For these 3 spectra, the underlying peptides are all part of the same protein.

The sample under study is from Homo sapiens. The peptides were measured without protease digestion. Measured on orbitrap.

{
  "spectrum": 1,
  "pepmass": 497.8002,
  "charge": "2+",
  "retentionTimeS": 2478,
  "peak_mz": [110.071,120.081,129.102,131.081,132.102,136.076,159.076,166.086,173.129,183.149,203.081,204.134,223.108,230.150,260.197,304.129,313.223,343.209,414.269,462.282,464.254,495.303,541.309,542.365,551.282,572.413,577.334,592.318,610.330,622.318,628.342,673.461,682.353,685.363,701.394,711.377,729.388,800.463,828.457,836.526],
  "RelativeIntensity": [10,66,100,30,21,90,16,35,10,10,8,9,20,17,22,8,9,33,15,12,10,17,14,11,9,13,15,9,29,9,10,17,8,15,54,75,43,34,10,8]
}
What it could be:
  ASYTKALKL (high, 99%)
Identified fragments:
131.081 a2
132.102 y1
136.076 Imm-Y
159.076 b2
260.197 y2
304.129 b3-H2O
313.223 KAL internal
414.269 TKAL internal
462.282 y8^2
464.254 YTKA internal
551.282 b5
572.413 y5
622.318 b6
673.461 y6
836.526 y7

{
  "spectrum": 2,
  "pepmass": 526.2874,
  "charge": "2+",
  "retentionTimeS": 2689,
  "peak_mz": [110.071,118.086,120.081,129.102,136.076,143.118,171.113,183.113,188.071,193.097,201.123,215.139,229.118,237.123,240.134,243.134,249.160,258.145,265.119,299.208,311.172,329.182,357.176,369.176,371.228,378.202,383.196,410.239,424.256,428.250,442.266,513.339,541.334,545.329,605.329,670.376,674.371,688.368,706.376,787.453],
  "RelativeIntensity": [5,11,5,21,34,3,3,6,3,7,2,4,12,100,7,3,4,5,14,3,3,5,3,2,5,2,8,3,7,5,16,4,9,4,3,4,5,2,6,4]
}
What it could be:
  TYLEKAVEV (high, 99%)
Identified fragments:
118.086 y1
136.076 Imm-Y
143.118 AV-CO internal
171.113 AV internal
215.139 LE-CO internal
229.118 y2-H2O
237.123 a2
240.134 EK-H2O internal
243.134 LE internal
258.145 EK internal
265.119 b2
299.208 KAV internal
311.172 EKA-H2O internal
329.182 EKA internal
371.228 LEK internal
378.202 b3
428.250 EKAV internal
442.266 LEKA internal
545.329 y5
674.371 y6
688.368 b6-H2O
706.376 b6
787.453 y7

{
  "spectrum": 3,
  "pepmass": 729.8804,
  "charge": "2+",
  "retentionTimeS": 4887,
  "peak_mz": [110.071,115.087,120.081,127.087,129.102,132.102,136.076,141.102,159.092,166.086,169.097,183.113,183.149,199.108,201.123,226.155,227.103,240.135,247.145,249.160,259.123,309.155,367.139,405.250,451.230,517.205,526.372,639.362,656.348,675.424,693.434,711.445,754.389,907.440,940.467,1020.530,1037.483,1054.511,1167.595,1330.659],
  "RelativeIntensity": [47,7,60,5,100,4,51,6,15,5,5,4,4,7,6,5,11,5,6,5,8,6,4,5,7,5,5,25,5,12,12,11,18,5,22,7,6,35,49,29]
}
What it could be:
  KYLNWDAVFRF (high, 99%)
Identified fragments:
120.081 Imm-F
136.076 Imm-Y
159.092 Imm-W
166.086 y1
247.145 VF internal
405.250 b3
639.362 y5
754.389 y6
940.467 y7
1037.483 y8-NH3
1054.511 y8
1167.595 y9
1330.659 y10

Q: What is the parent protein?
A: Serine-protein kinase ATM (ATM, Q13315).